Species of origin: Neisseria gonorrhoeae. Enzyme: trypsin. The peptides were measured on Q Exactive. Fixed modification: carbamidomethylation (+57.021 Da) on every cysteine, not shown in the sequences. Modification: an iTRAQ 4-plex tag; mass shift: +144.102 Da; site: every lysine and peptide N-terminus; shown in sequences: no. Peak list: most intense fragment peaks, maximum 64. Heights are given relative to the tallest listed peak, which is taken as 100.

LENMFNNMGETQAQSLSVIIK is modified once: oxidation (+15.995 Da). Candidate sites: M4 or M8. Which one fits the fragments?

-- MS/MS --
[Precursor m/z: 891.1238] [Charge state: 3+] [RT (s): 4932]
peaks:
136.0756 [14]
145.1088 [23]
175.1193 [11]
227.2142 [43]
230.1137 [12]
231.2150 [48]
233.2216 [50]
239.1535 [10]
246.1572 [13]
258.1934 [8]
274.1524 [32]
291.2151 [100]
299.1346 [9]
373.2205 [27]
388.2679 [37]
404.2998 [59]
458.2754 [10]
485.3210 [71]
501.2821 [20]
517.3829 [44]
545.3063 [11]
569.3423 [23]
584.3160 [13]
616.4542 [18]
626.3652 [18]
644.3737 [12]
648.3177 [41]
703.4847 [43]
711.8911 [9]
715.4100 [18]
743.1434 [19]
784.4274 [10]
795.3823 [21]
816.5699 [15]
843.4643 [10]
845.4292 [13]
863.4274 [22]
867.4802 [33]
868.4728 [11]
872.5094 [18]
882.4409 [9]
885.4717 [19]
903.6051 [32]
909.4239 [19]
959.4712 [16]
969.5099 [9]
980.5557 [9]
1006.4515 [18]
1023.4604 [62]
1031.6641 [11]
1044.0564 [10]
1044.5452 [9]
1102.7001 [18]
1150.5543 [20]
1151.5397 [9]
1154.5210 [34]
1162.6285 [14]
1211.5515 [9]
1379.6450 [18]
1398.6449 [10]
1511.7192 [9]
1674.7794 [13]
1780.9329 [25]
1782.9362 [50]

It is on M4, making the peptide LENM[+15.9949]FNNMGETQAQSLSVIIK. The assignment to M4 agrees with b4 at 648.3177, b5 at 795.3823 and b7 at 1023.4604, while the assignment to M8 does not.

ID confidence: 99%
Annotation: 291.2151 = y1, 1023.4604 = b7, 404.2998 = y2, 517.3829 = y3, 703.4847 = y5, 648.3177 = b4, 1154.5210 = b8, 903.6051 = y7, 145.1088 = whole tag, 795.3823 = b5, 501.2821 = b3, 909.4239 = b6, 616.4542 = y4, 1102.7001 = y9, 1006.4515 = b7-NH3, 959.4712 = b7-CH4SO, 816.5699 = y6, 584.3160 = b4-CH4SO, 845.4292 = b6-CH4SO, 1031.6641 = y8, 1211.5515 = b9, 258.1934 = b1